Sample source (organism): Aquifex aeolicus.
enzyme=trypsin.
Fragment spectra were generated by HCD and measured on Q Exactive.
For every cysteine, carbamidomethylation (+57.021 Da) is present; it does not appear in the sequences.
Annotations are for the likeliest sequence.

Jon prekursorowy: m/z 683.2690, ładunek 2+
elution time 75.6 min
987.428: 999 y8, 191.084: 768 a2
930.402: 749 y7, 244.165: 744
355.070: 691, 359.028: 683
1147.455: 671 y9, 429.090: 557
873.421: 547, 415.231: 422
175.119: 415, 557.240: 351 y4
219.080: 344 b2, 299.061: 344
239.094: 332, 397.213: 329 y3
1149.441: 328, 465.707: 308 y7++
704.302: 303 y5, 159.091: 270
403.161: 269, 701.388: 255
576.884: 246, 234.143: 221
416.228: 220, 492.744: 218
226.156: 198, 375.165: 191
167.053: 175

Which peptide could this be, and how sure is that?
SMCGPEFCSYK 99%

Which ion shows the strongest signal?
The identity of the m/z 987.428 peak is y8: the last 8 residues (GPEFCSYK), charge 1+.

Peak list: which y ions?
y3, y4, y5, y7, y8 and y9.

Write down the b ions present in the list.
b2.